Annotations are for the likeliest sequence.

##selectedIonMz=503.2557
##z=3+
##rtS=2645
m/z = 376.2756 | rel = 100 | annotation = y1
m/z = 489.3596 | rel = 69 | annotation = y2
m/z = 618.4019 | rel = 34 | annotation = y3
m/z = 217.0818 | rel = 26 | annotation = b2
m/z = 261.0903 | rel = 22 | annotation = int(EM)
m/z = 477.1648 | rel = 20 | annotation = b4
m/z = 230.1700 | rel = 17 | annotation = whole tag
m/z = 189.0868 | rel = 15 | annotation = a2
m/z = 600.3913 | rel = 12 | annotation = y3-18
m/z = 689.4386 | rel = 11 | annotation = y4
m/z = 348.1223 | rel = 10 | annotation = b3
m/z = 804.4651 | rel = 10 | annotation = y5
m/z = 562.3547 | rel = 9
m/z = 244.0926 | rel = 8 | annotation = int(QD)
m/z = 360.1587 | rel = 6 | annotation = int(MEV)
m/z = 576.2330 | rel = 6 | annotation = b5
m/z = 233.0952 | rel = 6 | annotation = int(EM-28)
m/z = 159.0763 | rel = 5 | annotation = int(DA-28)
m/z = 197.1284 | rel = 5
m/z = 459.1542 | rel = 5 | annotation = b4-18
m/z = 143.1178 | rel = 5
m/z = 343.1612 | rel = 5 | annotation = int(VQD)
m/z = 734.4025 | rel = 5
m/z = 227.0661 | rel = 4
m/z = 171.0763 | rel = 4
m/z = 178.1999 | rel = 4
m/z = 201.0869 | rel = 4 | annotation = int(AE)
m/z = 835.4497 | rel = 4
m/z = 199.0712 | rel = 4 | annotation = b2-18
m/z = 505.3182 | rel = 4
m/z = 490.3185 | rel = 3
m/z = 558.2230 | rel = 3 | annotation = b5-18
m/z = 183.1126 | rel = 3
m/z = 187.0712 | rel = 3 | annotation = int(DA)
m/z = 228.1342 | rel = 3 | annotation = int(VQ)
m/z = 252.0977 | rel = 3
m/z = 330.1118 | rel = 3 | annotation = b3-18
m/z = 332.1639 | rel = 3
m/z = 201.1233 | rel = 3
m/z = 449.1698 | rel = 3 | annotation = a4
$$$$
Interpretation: SEMEVQDAELK[TMT6plex] (99%)
Chemical formula: C60[13C]4H107N14[15N]O24S; Error: +0.9 ppm; Intensity explained: 88%; Cleavages seen: 9 of 10; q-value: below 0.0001; Protein match: Proliferation-associated protein 2G4 (Pa2g4, P50580); Position in protein: 345-355; Species: Mus musculus

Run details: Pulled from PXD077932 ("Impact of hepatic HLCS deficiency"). Sample source (organism): Mus musculus. Proteolytic enzyme: trypsin. MS2 spectra: HCD, acquired on Orbitrap Fusion Lumos.